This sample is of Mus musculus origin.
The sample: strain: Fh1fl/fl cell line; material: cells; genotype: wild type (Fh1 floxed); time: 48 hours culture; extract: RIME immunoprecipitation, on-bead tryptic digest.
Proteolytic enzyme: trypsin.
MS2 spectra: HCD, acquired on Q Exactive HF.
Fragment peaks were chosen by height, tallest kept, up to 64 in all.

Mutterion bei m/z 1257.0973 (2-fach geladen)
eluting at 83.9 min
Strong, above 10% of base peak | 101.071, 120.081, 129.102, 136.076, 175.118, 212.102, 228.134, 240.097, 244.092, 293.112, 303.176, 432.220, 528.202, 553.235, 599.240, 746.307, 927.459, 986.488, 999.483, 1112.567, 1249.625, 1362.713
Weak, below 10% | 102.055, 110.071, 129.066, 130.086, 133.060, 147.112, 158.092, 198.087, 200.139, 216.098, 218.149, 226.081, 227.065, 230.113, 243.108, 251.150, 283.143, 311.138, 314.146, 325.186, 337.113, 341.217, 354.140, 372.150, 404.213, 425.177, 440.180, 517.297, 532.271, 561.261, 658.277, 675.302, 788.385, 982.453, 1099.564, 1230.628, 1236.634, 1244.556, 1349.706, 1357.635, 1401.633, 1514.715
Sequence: [Formyl]-EQQNAFYEILHLPNLNEEQR, probability 0.90
Modified residues: formylation on the N-terminus
Molecular formula: C110H165N31O37
Mass error: -7.2 ppm
Bond coverage: 13 of 19
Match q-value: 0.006
Measured neutral mass: 2512.180 Da
Order not fixed by the main ion series: E1-N4, Y7-I9, P13-N14
Ion assignments: 101.07 immonium Q; 102.06 immonium E; 110.07 immonium H; 120.08 immonium F; 136.08 immonium Y; 158.09 y1-NH3; 175.12 y1; 200.14 NL-CO internal; 212.10 PN internal; 216.10 NE-CO internal; 226.08 NE-H2O internal; 228.13 NL internal; 243.11 QN internal; 244.09 NE internal; 251.15 LH internal; 283.14 FY-CO internal; 293.11 YE internal; 303.18 y2; 311.14 FY internal; 314.15 QNA internal; 325.19 LPN internal; 432.22 y3; 440.18 FYE internal; 528.20 b4; 561.26 y4; 599.24 b5; 658.28 y5-NH3; 675.30 y5; 746.31 b6; 788.39 y6; 982.45 y8-NH3; 999.48 y8; 1112.57 y9; 1249.63 y10; 1362.71 y11; 1401.63 b11; 1514.72 b12